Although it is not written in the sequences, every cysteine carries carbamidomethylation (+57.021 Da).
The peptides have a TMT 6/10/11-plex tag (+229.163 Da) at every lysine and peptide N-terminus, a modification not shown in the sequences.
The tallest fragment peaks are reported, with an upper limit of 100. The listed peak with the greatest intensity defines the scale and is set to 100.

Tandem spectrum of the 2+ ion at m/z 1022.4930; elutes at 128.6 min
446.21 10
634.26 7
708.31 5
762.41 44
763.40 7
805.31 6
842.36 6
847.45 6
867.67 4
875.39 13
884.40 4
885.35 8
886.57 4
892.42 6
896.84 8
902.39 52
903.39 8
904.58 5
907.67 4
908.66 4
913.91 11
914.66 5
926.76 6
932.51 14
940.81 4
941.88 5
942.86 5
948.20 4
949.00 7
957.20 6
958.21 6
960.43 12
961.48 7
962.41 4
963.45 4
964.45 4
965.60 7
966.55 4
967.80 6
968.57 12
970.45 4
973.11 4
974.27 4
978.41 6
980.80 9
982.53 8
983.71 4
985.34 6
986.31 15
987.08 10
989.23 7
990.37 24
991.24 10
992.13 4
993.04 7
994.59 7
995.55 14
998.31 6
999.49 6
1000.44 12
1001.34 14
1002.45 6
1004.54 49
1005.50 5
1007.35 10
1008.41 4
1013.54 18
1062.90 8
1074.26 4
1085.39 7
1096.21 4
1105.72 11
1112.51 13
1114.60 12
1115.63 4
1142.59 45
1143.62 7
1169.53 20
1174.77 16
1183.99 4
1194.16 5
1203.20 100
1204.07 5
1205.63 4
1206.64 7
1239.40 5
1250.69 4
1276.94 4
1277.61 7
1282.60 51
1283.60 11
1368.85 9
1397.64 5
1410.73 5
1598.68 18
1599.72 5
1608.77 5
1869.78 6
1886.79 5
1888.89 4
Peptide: TDSNDLGPLPPGW[Dioxidation]EER
Reliability: 85%
PTMs: dioxidation on W13
Elemental formula: C85[13C]4H135N22[15N]O32
Explained intensity: 38%
Cleavages seen: 9 of 15
From protein: E3 ubiquitin-protein ligase NEDD4 (Nedd4, P46935)
Protein's organism: Mus musculus
Stretches of unproven order: T1-D2, S3-N4, P8-L9, G12-E15
Interpreted peaks:
446.21 → b2+
634.26 → y4-NH3+
708.31 → y5+
762.41 → b5+
763.40 → b5+ M+1
805.31 → y6+
847.45 → a6+
875.39 → b6+
884.40 → y7-H2O+
885.35 → y7-NH3+
902.39 → y7+
903.39 → y7+ M+1
932.51 → b7+
1013.54 → precursor-H2O++
1112.51 → y9+
1114.60 → a9+
1142.59 → b9+
1143.62 → b9+ M+1
1169.53 → y10+
1282.60 → y11+
1283.60 → y11+ M+1
1397.64 → y12+
1598.68 → y14+
1599.72 → y14+ M+1
1869.78 → b15+

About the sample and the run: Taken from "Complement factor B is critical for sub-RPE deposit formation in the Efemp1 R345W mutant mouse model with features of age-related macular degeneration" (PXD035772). The sample is from Mus musculus. The peptides result from digestion with trypsin. Instrument: Orbitrap Fusion Lumos; fragmentation: CID. The fragment scans are low resolution (about ±0.5 m/z).